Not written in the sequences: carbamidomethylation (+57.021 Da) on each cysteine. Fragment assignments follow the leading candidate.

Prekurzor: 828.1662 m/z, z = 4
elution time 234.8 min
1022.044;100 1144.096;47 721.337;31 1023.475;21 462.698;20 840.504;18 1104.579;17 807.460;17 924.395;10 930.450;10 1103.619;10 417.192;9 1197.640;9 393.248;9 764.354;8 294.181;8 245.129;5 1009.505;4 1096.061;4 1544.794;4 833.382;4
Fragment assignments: 294.181 is y2+; 393.248 is y3+; 807.460 is y7+; 1197.640 is y10+; 1022.044 is y18++; 1144.096 is y20++; 764.354 is b7+; 924.395 is b8+; 462.698 is b8++; 1023.475 is b9+; 245.129 is int. PF
Peptide matches:
1. TAGKDYQCVPFPGTDKSFLYNIDSLVVFK [highly likely, 90%]
Modifications: only the fixed ones
Intensity explained: 69%
Bond coverage: 8 of 28
Protein: Mannose/glucose ABC transporter, glucose-binding periplasmic protein (gtsA, Q88P38)
Location: 284-312
Protein's organism: Pseudomonas putida
Measured neutral mass: 3308.636 Da

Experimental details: Taxonomy: Pseudomonas putida KT2440. Recorded for this sample: strain: PaW85 (KT2440 isogenic); material: whole cells; genotype: truA deletion; medium: M9 glucose + casamino acids; time: mid-log phase. Digested with trypsin. Note that the instrument was LTQ Orbitrap XL.